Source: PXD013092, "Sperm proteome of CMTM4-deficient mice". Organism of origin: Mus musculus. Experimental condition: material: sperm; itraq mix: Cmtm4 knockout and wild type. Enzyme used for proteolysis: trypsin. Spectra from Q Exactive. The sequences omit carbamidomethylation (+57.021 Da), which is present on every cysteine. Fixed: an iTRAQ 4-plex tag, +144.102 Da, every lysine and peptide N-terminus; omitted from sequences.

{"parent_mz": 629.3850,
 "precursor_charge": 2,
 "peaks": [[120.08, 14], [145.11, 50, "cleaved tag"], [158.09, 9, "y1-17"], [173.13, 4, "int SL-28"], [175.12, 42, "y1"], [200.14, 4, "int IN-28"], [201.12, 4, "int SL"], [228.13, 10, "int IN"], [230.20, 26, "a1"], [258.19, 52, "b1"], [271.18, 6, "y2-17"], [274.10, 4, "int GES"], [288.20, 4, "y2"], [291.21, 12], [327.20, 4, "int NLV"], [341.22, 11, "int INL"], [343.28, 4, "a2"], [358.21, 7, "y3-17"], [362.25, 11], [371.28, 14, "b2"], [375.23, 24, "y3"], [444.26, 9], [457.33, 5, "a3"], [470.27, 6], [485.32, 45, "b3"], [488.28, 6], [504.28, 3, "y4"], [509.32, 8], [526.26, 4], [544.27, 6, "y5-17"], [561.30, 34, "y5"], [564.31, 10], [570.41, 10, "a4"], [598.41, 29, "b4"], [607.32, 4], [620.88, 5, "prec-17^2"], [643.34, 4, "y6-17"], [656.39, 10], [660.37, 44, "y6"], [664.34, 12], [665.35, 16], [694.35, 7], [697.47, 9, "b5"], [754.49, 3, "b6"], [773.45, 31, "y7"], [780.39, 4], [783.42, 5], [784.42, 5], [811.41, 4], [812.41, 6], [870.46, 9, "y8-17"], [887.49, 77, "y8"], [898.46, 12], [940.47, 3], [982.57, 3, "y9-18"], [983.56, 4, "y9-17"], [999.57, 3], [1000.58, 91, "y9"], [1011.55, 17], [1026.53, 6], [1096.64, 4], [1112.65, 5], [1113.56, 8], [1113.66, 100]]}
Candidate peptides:
1. LINLVGESLR [0.99]
Modifications: only the fixed ones; Theoretical neutral mass: 1256.7574 Da; Precursor mass error: -1.6 ppm; Share of listed intensity explained: 69%; Protein: Large proline-rich protein BAG6 (Bag6, Q9Z1R2); Residues: 323-332; Order not shown by the fragments: none